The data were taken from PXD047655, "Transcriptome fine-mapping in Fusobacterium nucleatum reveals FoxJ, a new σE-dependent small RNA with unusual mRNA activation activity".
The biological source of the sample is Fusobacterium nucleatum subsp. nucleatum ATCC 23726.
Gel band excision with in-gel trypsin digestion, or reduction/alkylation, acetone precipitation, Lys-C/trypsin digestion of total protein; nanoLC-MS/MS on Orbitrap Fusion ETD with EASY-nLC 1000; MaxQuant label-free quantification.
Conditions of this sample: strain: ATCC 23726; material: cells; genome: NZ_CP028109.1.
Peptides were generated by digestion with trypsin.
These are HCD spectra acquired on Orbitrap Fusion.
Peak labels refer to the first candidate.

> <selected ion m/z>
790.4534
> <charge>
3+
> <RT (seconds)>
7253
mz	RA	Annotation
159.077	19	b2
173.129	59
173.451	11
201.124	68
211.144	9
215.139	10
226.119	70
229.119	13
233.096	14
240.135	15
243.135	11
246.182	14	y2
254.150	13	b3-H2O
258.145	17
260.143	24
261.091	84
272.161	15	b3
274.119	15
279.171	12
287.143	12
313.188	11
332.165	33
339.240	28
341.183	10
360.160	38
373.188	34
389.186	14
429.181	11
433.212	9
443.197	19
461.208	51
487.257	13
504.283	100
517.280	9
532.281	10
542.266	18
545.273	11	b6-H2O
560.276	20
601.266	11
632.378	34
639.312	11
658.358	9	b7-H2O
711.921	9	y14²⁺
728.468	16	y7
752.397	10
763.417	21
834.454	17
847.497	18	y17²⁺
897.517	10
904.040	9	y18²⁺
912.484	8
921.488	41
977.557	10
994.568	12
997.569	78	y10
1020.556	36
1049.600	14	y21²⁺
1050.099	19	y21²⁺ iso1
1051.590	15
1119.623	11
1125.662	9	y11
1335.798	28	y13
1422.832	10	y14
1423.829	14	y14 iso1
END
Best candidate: SAIGSFLGTLSPLKPGDLGAQIVK
Conf.: 90%
Formula: C108H181N27O32; Calculated mass: 2368.3366 Da; Precursor error: +0.7 ppm; Intensity explained: 21%; Cleavages seen: 10 of 23; Protein: Acetyl-CoA C-acetyltransferase (atoB, D5RE94); Species: Fusobacterium nucleatum; Measured neutral mass: 2368.338 Da; Order not shown by the fragments: S1-A2, G4-F6, G8-L10, P12-L13, P15-D17, L18-I22, V23-K24